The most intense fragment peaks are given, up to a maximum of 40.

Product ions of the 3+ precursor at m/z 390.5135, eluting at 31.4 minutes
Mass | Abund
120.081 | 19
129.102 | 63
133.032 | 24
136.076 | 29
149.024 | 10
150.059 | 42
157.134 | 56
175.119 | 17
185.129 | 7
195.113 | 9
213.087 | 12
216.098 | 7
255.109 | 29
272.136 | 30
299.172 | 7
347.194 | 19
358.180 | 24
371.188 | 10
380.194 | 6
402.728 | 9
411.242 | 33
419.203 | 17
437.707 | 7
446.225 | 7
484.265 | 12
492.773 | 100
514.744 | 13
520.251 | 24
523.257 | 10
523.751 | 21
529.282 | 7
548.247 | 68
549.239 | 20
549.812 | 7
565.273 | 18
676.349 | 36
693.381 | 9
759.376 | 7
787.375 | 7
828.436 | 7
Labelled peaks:
- 548.247: b4
- 150.059: y1
- 676.349: b5
- 272.136: b2
- 255.109: b2-NH3
- 520.251: a4
- 120.081: imm F
- 419.203: b3
- 437.707: b7-NH3²⁺
- 446.225: b7²⁺
- 759.376: b6-H2O
- 380.194: b6-H2O²⁺
Best candidate: DRFEKTNEM [firm]
Molecular formula: C48H76N14O18S
Calculated monoisotopic mass: 1168.5183 Da
Error: +0.3 ppm
Share of listed intensity explained: 34%
Bond coverage: 6 of 8
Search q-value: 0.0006

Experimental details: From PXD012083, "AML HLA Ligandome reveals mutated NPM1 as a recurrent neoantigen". Organism(s): Homo sapiens. Sample conditions: clinical group: acute myeloid leukemia; extract: HLA-bound peptides (immunoprecipitation). The peptides under study were measured in the absence of a protease digestion step. Dissociation method: HCD.